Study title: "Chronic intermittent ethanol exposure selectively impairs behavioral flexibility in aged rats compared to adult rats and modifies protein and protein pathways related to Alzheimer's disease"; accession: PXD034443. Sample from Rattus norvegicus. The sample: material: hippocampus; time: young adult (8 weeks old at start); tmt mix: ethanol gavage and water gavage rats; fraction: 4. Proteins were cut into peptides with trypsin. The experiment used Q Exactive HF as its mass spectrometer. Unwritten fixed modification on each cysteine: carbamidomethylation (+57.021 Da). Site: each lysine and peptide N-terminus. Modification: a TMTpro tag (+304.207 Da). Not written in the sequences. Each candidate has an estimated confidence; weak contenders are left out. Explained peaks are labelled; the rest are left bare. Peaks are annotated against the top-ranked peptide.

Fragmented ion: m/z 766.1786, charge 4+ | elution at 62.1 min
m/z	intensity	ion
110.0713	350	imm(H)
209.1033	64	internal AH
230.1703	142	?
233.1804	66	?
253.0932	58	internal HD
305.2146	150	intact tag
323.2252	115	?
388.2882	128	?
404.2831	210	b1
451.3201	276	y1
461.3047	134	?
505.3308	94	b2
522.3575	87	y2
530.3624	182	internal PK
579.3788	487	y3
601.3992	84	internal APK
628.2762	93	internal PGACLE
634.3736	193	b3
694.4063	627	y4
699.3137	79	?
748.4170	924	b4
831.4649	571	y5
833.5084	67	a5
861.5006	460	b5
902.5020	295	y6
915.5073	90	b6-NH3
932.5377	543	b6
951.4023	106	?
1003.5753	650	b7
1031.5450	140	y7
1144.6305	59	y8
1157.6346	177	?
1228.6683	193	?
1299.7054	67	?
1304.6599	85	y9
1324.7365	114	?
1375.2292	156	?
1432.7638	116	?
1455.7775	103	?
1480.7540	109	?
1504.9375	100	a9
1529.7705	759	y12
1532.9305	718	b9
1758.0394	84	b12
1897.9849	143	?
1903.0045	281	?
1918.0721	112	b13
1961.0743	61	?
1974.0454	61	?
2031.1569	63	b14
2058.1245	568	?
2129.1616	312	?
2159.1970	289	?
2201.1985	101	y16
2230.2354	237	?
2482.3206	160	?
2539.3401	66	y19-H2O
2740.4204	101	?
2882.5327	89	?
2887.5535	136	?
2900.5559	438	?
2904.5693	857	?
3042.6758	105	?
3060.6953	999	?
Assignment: VTENLAAPKPGACLEAHDGAK [high, 99%]
Theoretical neutral mass: 3060.6848 Da
Intensity explained: 57%
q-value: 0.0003
Species: Rattus norvegicus
Neutral mass: 3060.685 Da